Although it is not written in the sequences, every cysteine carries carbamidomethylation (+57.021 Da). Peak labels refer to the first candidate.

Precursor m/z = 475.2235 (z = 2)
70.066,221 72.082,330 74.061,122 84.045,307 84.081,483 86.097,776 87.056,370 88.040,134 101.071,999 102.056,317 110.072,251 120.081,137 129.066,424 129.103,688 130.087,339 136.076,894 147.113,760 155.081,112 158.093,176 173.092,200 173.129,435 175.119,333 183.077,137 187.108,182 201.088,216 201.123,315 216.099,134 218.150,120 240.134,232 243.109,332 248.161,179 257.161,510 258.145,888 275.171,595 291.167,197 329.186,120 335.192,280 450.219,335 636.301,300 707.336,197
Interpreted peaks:
  147.11 y(1)
  248.16 y(2)
  335.19 y(3)
  450.22 y(4)
  636.30 y(5)
  707.34 y(6)
  129.07 b(2)
  243.11 b(3)
  129.10 y(1)-H2O
  130.09 y(1)-NH3
  101.07 a(2)
  74.06 imm. T
  84.08 imm. K-NH3
  87.06 imm. N
  88.04 imm. D
Candidate sequences:
  AGNAWDSTK: secure, 99%
Formula: C40H60N12O15 | Theoretical neutral mass: 948.4301 Da | Backbone bonds with an ion: 7 of 8 | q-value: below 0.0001 | Source protein: Plant Late Embryo Abundant (LEA) related (lea-1, H2FLL1)

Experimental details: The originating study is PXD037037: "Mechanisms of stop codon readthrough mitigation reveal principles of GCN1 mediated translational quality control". Organisms in this study: Caenorhabditis elegans and Homo sapiens. Enzyme: trypsin. Instrument used: Q Exactive HF. Fragmentation used: HCD.